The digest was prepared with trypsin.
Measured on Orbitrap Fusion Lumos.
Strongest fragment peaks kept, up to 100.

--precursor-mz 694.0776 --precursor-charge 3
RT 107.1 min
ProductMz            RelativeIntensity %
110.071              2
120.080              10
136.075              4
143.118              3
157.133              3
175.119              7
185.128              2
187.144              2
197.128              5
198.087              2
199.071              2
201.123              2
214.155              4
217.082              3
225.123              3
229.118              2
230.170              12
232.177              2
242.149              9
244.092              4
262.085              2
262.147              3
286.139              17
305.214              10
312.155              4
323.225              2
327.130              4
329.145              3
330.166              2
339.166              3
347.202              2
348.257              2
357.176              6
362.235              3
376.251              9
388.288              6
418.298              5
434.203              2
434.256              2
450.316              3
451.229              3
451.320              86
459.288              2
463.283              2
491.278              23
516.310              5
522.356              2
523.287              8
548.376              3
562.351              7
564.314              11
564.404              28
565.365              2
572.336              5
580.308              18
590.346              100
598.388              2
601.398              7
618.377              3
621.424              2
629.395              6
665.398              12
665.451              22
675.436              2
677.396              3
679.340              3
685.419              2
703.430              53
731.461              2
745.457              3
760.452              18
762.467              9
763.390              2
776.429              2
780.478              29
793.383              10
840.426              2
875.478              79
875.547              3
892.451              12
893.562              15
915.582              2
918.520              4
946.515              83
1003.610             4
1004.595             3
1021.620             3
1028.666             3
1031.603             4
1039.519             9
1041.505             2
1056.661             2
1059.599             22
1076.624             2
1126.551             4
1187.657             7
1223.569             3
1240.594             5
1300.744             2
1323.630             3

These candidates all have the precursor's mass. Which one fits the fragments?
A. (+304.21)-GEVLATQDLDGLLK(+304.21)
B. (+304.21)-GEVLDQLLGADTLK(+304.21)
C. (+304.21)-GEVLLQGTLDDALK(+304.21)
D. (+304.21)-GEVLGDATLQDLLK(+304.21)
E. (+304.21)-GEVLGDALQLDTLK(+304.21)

E, which is (+304.21)-GEVLGDALQLDTLK(+304.21).

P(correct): 99%
Peaks accounted for: [(157.133, "AL-CO internal"), (185.128, "AL internal"), (199.071, "DT-H2O internal"), (201.123, "EV-CO internal"), (214.155, "LQ-CO internal"), (217.082, "DT internal"), (229.118, "EV internal"), (242.149, "LQ internal"), (244.092, "GDA internal"), (286.139, "LGD internal"), (305.214, "tag ion"), (312.155, "LDT-H2O internal"), (330.166, "LDT internal"), (357.176, "QLD internal"), (362.235, "b1"), (451.320, "y1"), (463.283, "a2"), (491.278, "b2"), (562.351, "a3"), (564.404, "y2"), (572.336, "b3-H2O"), (590.346, "b3"), (665.451, "y3"), (675.436, "a4"), (685.419, "b4-H2O"), (703.430, "b4"), (760.452, "b5"), (762.467, "y4-H2O"), (780.478, "y4"), (875.478, "b6"), (875.547, "y5-H2O"), (893.562, "y5"), (918.520, "a7"), (946.515, "b7"), (1003.610, "y6-H2O"), (1004.595, "y6-NH3"), (1021.620, "y6"), (1031.603, "a8"), (1059.599, "b8"), (1187.657, "b9"), (1300.744, "b10")]